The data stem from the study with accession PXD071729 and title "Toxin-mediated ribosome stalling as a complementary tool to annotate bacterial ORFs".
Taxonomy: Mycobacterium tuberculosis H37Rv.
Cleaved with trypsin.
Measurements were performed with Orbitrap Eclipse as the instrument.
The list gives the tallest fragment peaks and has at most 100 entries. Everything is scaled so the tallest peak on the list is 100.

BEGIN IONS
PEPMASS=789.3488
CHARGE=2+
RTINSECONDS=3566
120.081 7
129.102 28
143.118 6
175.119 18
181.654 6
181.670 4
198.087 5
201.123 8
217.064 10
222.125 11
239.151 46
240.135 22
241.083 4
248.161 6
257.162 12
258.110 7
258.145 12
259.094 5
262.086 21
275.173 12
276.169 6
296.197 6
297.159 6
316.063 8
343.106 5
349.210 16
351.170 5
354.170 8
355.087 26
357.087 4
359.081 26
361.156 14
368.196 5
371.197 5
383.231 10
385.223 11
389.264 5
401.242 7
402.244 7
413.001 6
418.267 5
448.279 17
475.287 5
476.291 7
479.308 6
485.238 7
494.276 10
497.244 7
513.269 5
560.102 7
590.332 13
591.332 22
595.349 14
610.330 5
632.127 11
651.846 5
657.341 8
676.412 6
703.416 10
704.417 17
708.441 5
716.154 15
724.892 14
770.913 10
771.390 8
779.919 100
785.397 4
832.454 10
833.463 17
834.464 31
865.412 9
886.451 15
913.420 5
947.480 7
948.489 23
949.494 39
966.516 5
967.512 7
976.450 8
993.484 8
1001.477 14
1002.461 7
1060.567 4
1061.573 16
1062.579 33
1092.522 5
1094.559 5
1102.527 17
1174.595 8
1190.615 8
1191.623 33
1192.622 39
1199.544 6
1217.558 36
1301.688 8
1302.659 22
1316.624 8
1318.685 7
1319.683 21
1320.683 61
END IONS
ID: M[Oxidation]NVDTDTQYAFTR, probable
Mods: oxidation on M1
Calculated monoisotopic mass: 1576.6828 Da
Precursor mass error: +0.2 ppm
Cleavages seen: 10 of 12
Protein: Fructose-bisphosphate aldolase (fba, P9WQA3)
Taxon: Mycobacterium tuberculosis
Labelled peaks:
ion	m/z
y10	1217.558
b2	262.086
y1	175.119
y9	1102.527
y7	886.451
b3	361.156
y8	1001.477
y4	494.276
y11	1316.624
y5	657.341
imm. F	120.081
y2	276.169
b3-CH4SO	297.159
y10-H2O	1199.544
b2-CH4SO	198.087
y6	785.397